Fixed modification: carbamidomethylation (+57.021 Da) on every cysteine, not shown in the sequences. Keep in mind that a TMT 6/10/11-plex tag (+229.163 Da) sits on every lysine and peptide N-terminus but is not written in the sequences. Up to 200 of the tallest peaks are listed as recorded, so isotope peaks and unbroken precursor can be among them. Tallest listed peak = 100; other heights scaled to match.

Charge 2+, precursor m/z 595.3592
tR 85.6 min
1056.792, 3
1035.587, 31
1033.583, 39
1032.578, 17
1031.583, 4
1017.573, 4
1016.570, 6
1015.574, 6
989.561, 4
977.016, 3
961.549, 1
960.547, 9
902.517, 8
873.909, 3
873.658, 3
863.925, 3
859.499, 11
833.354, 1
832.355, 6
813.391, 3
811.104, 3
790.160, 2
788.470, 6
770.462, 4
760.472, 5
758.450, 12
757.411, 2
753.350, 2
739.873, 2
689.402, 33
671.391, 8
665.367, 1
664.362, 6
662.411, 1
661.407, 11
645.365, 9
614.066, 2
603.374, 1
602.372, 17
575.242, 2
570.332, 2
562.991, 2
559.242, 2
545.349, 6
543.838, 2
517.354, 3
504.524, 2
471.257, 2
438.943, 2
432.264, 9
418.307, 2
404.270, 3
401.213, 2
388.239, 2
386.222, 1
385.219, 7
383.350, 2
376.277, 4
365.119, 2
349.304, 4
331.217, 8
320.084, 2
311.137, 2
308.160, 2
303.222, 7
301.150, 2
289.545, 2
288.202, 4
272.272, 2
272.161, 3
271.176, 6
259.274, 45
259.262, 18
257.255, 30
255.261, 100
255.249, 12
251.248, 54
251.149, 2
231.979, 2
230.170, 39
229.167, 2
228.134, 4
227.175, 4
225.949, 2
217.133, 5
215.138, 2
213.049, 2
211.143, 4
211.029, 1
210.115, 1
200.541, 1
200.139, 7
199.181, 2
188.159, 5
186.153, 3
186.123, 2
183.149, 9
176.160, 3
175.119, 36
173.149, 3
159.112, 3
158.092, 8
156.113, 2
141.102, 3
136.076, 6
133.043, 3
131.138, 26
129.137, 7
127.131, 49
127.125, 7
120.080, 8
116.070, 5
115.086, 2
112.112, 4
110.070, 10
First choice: TTLGSVNLR (firm, 99%)
Calculated mass: 1188.7029 Da; Organism: Mytilus galloprovincialis; Observed mass: 1188.704 Da; Residues whose order the peaks leave open: none
Identified fragments:
175.119: y1
288.202: y2
645.365: y6
758.450: y7
859.499: y8
331.217: b1
432.264: b2
545.349: b3
602.372: b4
689.402: b5
788.470: b6
902.517: b7
158.092: y1-NH3
271.176: y2-NH3
385.219: y3-NH3
570.332: y5-H2O
671.391: b5-H2O
770.462: b6-H2O
303.222: a1
404.270: a2
517.354: a3
661.407: a5
760.472: a6
272.161: int. TLG
301.150: int. SVN
230.170: cleaved tag
127.125: tag reporter
127.131: tag reporter
129.137: tag reporter
131.138: tag reporter
386.222: y3-NH3 isotope
603.374: b4 isotope
662.411: a5 isotope

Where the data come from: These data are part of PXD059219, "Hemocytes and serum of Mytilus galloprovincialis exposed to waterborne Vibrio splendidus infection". organism=Mytilus galloprovincialis. Conditions of this sample: run type: fraction series; material: hemocytes; tmt mix: 5 control and 5 Vibrio splendidus infected pools; fraction: high pH fraction 6. The digesting enzyme was trypsin. Source instrument: LTQ Orbitrap Elite.